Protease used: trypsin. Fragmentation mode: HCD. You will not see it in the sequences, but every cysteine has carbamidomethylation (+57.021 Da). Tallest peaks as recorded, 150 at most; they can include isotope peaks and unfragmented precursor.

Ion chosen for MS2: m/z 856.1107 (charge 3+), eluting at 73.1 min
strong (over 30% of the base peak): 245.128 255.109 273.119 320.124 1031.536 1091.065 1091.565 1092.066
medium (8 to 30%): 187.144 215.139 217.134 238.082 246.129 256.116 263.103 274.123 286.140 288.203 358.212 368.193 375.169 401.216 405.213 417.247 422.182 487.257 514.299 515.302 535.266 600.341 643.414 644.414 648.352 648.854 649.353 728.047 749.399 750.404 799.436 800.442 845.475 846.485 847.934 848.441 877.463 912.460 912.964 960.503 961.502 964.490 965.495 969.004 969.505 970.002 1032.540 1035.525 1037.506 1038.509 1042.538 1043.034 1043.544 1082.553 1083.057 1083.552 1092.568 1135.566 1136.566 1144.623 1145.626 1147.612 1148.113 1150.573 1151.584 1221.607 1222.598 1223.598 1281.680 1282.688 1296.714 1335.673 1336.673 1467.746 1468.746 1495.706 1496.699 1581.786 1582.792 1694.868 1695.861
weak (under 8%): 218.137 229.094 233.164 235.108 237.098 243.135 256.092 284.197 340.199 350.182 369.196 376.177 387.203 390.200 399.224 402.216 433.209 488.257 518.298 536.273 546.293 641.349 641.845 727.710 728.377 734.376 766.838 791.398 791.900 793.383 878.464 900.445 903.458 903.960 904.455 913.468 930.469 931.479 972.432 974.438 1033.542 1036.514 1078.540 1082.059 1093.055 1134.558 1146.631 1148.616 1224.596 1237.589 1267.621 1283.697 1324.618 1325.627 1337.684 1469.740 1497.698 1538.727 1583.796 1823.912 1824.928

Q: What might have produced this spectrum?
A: NGTLPFIELNGEHIADSDLIEIR
Confidence: very strong

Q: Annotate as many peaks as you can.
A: b3-18 255.109, y19^2 isotope 1091.565, y19^2 1091.065, y19^2 2nd isotope 1092.066, y9 1031.536, b3 273.119, a3 245.128, y7 845.475, b4-18 368.193, y5 643.414, y9 isotope 1032.540, y11 1281.680, y19^2 3rd isotope 1092.568, y2 288.203, y17^2 isotope 969.505, y10 1144.623, y16^2 912.460, y8 960.503, int. PFIE 487.257, y17^2 969.004, y13 1467.746, y14 1581.786, y11 isotope 1282.688, y14 isotope 1582.792, a3 isotope 246.129, y16^2 isotope 912.964, int. LPF 358.212, b10-17 1082.553, y13 isotope 1468.746, y10 isotope 1145.626, y17^2 2nd isotope 970.002, y18^2 1042.538, y18^2 isotope 1043.034, y7 isotope 846.485, b3 isotope 274.123, y15 isotope 1695.861, y15^2 isotope 848.441, int. PFIEL 600.341, b10-17 isotope 1083.552, y5 isotope 644.414, y20^2 1147.612, y3 417.247, y15 1694.868, y15^2 847.934, y20^2 isotope 1148.113, y18^2 2nd isotope 1043.544, y8 isotope 961.502, y20^2 2nd isotope 1148.616, y9 2nd isotope 1033.542, y16^2 2nd isotope 913.468, y14^2 isotope 791.900, y14^2 791.398, y14 2nd isotope 1583.796, b3-17 256.092, y16-18^2 isotope 903.960, y16 1823.912, y13 2nd isotope 1469.740, y10 2nd isotope 1146.631, y16 isotope 1824.928, y11 2nd isotope 1283.697, b4-18 isotope 369.196, y16-18^2 2nd isotope 904.455, y11^2 641.349, y16-18^2 903.458, y19-18^2 1082.059, int. IE 243.135, int. FIE 390.200, y13^2 734.376, y11^2 isotope 641.845
Probable co-eluting peptide: TICLSGFMGIDLPER (2+), giving b2 215.139, b3 375.169, y3 401.216, b4 488.257, y4 514.299, y7 799.436, y8 930.469, y10 1134.558